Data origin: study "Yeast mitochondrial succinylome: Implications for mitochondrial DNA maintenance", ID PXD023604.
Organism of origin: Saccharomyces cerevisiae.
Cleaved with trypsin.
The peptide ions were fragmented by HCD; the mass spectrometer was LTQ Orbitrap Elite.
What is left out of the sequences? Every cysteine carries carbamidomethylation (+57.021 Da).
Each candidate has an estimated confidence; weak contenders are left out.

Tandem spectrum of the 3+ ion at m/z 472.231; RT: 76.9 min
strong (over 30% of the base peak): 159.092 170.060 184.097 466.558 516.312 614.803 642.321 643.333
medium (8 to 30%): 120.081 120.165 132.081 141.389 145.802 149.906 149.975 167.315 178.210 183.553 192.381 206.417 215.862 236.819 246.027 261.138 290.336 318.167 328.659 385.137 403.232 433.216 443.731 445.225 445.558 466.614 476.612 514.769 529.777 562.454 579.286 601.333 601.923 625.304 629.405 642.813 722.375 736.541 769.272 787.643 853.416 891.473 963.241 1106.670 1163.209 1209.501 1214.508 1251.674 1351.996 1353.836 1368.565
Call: WAEHDM[Oxidation]IIK[Succinyl]R
Certainty: 99%
Molecular formula: C62H95N17O19S
Share of listed intensity explained: 31%
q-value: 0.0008
Neutral mass: 1413.671 Da
Residues whose order the peaks leave open: D5-M6, K9-R10
Explained peaks:
159.092 → W immonium
403.232 → y2
466.558 → precursor-NH3^3
514.769 → y7^2
516.312 → y3
579.286 → y8^2
614.803 → y9^2
629.405 → y4
891.473 → y6